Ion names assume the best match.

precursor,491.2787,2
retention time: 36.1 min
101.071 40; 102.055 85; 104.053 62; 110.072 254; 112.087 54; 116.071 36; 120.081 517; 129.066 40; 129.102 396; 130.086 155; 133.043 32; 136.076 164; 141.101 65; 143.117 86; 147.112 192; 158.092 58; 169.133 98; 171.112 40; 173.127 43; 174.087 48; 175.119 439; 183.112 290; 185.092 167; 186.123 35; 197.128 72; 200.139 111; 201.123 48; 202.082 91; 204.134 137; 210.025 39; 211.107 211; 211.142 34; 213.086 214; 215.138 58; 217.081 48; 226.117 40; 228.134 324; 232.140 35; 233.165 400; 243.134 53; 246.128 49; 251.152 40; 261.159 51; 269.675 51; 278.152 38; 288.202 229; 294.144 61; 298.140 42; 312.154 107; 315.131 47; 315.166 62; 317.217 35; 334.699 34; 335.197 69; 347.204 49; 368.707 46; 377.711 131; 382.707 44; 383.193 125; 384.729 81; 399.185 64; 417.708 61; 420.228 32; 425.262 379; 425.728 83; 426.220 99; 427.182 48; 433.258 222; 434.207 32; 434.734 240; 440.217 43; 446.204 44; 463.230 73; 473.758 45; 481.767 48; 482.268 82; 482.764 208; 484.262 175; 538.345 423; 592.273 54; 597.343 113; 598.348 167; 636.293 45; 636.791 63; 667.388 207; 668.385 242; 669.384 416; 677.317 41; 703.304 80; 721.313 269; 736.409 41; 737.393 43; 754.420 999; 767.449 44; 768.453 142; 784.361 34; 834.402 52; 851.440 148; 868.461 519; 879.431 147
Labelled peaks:
754.420 → y6
868.461 → y7
175.119 → y1
538.345 → y4
425.262 → y3
228.134 → b2
110.072 → imm H
434.734 → y7++
288.202 → y2
211.107 → b2-NH3
482.764 → parent-NH3++
667.388 → y5
851.440 → y7-NH3
377.711 → y6++
200.139 → a2
426.220 → y7-NH3++
202.082 → int(NS)
102.055 → imm E
425.728 → y7-H2O++
482.268 → parent-H2O++
315.166 → b3
215.138 → int(EL-CO)
158.092 → y1-NH3
112.087 → imm R-NH3
243.134 → int(EL)
269.675 → y4++
427.182 → b4-NH3
217.081 → int(SE)
174.087 → int(NS-CO)
368.707 → y6-H2O++
737.393 → y6-NH3
298.140 → b3-NH3
736.409 → y6-H2O
251.152 → int(LH)
Proposed sequence: LNSELHLR (99%)
Elemental formula: C42H72N14O13 | Calculated monoisotopic mass: 980.5403 Da | Precursor error: +2.6 ppm | Explained intensity: 46% | From protein: ATP synthase subunit b, chloroplastic (atpF, P06291) | Protein positions: 160-167 | Observed mass: 980.543 Da

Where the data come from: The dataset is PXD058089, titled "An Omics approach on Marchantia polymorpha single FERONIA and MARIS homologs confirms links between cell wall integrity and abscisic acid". Sample from Marchantia polymorpha. Experimental condition: run type: fraction series; material: thallus with rhizoids; pooled conditions: Tak-1, Tak-2, Mpfer-1, Mpmri-1; extract: strong cation exchange fractionation; fraction: SCX fraction 8. Protease used: trypsin. Acquisition details: instrument Q Exactive Plus, fragmentation HCD.